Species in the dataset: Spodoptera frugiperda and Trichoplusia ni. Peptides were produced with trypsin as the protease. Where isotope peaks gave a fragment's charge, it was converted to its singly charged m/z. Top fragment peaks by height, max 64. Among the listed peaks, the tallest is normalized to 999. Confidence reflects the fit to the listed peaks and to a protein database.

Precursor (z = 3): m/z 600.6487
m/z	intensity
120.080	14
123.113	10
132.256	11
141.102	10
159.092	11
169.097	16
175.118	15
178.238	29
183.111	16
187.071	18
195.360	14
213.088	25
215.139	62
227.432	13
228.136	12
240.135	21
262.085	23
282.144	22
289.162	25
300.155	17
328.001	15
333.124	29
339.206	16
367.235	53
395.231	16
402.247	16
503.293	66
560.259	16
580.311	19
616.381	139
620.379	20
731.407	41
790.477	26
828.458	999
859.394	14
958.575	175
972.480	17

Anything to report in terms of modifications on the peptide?
Yes, this peptide carries oxidation on M7.

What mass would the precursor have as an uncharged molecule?
(m/z − 1.00728) × 3 = 1798.924 Da.

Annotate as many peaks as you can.
828.458 is y8+, 616.381 is y6+, 503.293 is y5+, 215.139 is internal LT, 731.407 is y7+, 333.124 is internal NAM(+15.99), 213.088 is internal PD, 289.162 is y3+, 262.085 is internal M(+15.99)N, 282.144 is b3-H2O+, 580.311 is b6-H2O+, 187.071 is b2+, 300.155 is b3+, 972.480 is b9+, 395.231 is b4-H2O+, 402.247 is y4+, 175.118 is y1+, 859.394 is b8+, 228.136 is internal IN

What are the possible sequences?
* EGLINAM(+15.99)NIPDLTIGGR | 99%

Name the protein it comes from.
Eukaryotic translation initiation factor 4B (LOC118270046, A0A9R0D660, Spodoptera frugiperda), residues 134 to 150; number of other genes with the same peptide: 2.

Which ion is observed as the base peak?
The ion at m/z 828.458 is y8+, corresponding to the last 8 residues (PDLTIGGR), charge 1+.